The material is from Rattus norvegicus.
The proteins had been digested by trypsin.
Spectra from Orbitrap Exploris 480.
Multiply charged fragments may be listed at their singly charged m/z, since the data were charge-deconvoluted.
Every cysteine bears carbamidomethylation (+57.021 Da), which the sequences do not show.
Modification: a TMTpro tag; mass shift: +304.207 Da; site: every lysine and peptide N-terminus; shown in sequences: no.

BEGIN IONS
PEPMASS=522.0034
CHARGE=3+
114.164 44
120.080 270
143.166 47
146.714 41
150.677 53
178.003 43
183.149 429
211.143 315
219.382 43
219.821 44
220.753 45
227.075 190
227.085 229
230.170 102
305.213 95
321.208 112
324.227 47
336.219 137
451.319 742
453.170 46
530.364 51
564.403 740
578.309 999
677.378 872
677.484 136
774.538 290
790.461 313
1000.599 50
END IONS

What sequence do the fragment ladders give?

The precursor is at m/z 522.0034, its charge is 3+, and its neutral mass is 1562.988 Da.

y ladder, read from the C-terminal end, beginning with water plus a proton (19.018):
y1 451.319: +432.301 = K(+304.21)
y2 564.403: +113.084 = L/I
y3 677.484: +113.081 = L/I
y4 774.538: +97.054 = P
From the final y ion to the full peptide (MH+): 789.46 = a gap that this step does not resolve

The b series is read from the N-terminus and starts from a proton (1.007):
b 578.309: +577.302 = tentatively S + W, after taking off the terminal +304.21, order unknown
b 677.378: +99.069 = V
b 790.461: +113.083 = L/I
b 1000.599: +210.138 = tentatively L/I + P, order unknown
End of the b ladder to MH+ - H2O: 545.39 = tentatively K(+304.21) + L/I, order unknown

These singly charged ions give only part of the sequence: <gap 577.302>VLPLLK. Each L may be isoleucine.

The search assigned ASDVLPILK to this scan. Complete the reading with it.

577.302 Da is [TMTpro]-ASD, whose residues add up to 577.303.
The peptide's calculated mass is 1562.989 Da.

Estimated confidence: 99%
Fragment matches: b3 (578.309) | b4 (677.378) | y1 (451.319) | y2 (564.403) | int(LP-CO) (183.149) | int(LP) (211.143) | b5 (790.461) | y4 (774.538) | y3 (677.484) | intact tag (305.213) | b7 (1000.599) | int(LPI) (324.227)